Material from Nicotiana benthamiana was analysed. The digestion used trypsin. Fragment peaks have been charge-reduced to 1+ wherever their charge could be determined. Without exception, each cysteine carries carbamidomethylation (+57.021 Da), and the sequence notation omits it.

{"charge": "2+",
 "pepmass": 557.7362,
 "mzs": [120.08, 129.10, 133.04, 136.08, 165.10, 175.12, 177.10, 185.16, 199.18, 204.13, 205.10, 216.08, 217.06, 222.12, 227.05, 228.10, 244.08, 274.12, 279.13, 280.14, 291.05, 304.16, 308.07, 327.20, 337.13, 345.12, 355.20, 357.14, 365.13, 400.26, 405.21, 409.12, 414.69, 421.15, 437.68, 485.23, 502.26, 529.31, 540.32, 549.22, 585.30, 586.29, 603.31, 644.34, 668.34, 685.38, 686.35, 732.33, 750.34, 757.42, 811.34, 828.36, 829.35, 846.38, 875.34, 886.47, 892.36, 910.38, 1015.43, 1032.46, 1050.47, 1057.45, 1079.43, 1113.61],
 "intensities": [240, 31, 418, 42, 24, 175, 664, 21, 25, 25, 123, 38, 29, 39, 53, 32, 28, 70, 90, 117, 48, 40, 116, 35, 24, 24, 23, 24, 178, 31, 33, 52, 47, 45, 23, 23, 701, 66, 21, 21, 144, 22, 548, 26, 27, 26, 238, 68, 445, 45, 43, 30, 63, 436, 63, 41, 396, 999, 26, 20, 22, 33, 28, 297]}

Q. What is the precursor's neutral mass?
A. The neutral mass is 1113.458 Da, from (m/z − 1.00728) × 2.

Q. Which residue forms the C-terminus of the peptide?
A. Arginine (R).

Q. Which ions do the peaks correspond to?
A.
120.08  imm. F
133.04  imm. C(cam)
175.12  y1
177.10  a2
205.10  b2
304.16  y2
308.07  int. CM(ox)
337.13  a3
365.13  b3
405.21  y3
409.12  int. CM(ox)T
485.23  y4-NH3
502.26  y4
585.30  y5-H2O
586.29  y5-NH3
603.31  y5
686.35  y6-CH4SO
732.33  y6-H2O
750.34  y6
846.38  y7-CH4SO
892.36  y7-H2O
910.38  y7
1057.45  y8

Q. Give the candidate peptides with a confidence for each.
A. GFCM(ox)TPTER
Match confidence: high
Runners-up: nothing close

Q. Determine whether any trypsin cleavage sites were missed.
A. None.